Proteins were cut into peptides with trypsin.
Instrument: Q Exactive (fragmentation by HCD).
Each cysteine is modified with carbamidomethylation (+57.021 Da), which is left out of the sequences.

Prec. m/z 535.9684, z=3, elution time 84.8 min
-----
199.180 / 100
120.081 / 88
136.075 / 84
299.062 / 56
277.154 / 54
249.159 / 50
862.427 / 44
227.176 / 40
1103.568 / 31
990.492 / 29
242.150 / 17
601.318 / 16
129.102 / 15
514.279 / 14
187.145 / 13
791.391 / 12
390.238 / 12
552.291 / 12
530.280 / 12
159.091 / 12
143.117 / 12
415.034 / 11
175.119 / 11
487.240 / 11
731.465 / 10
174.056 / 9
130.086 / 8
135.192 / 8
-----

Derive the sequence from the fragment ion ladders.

Given a precursor m/z of 535.9684 and a charge of 3+, the neutral mass equals 1604.883 Da.

y series, read from the C-terminus, starting from water plus a proton (19.018):
y1 175.119: +156.101 = R
y ion 530.280: +355.161 = residues left unassigned
y ion 601.318: +71.038 = A
y ion 791.391: +190.073 = W(+3.99)
y ion 862.427: +71.036 = A
y ion 990.492: +128.065 = Q
y ion 1103.568: +113.076 = L/I
Between the last y ion and the whole peptide (MH+): 502.32 = residues left unassigned

Reading the b ions from the N-terminus, with a proton (1.007) as the start:
b2 227.176: +226.169 = tentatively L/I + L/I
b3 390.238: +163.062 = Y

b 390.238 plus y 1103.568 differs from the neutral mass plus two protons by 113.09 = L/I

Putting the steps together: [226.169]YLLQAW[+3.9949]A[355.161]R. This is not a full sequence. Mass does not tell L from I, so L stands for either.

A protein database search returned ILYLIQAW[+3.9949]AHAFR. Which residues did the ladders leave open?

Gap 226.169 -> IL (226.168)
Gap 355.161 -> HAF (355.164)
Its calculated mass is 1604.883 Da, and the precursor gives 1604.883.

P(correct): 90%
Fragment ions:
120.081,imm F
136.075,imm Y
159.091,imm W
175.119,y1
199.180,a2
227.176,b2
242.150,internal IQ
249.159,internal LY-CO
277.154,internal LY
390.238,b3
487.240,y8-NH3++
530.280,y4
552.291,y9++
601.318,y5
791.391,y6
862.427,y7
990.492,y8
1103.568,y9